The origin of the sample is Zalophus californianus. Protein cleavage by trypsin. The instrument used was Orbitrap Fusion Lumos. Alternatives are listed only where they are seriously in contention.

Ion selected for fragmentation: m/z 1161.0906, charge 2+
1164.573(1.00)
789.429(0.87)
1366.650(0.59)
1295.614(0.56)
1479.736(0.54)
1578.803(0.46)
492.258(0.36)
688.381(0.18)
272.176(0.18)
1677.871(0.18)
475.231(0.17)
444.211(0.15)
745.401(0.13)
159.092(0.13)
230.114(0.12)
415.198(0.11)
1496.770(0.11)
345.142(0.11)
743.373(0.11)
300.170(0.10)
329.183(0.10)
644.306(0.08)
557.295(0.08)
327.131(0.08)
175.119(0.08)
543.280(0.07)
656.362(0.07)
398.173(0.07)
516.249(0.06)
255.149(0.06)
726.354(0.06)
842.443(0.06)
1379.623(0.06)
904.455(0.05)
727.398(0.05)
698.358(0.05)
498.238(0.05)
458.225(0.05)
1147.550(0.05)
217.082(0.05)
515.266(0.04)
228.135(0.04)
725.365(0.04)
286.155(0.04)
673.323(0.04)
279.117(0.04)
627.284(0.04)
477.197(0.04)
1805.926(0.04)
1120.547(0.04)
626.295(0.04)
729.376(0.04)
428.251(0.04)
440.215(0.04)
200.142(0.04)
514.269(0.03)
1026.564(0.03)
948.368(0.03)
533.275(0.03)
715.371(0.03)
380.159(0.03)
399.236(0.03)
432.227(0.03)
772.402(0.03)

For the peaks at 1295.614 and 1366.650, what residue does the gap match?
The residue mass of alanine (A) is 71.037, which matches the gap of 71.036.

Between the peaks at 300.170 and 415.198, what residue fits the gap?
The two peaks differ by 115.028; this matches aspartate (D), residue mass 115.027.

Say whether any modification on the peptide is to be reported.
Negative.

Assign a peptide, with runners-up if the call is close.
- WLDTQVVLAMPYDTPVPGYR (high)

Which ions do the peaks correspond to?
y10: 1164.573
y7: 789.429
y12: 1366.650
y11: 1295.614
y13: 1479.736
y14: 1578.803
y4: 492.258
y6: 688.381
a2: 272.176
y15: 1677.871
y4-NH3: 475.231
internal DTQV: 444.211
immonium W: 159.092
internal TQ: 230.114
b3: 415.198
internal DTQ: 345.142
b6: 743.373
b2: 300.170
internal TQV: 329.183
b5: 644.306
internal DTQ-H2O: 327.131
y1: 175.119
b4: 516.249
b6-NH3: 726.354
b7: 842.443
y8: 904.455
b4-H2O: 498.238
internal LDTQ: 458.225
y10-NH3: 1147.550
internal DT: 217.082
internal QV: 228.135
b6-H2O: 725.365
internal PYDTPV: 673.323
b5-NH3: 627.284
internal PYDT: 477.197
y16: 1805.926
b5-H2O: 626.295
internal TQVV: 428.251
internal PVPGY: 514.269
b9: 1026.564
y7-NH3: 772.402

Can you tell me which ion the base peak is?
m/z 1164.573 is due to y10, that is, the last 10 residues (PYDTPVPGYR), charge 1+.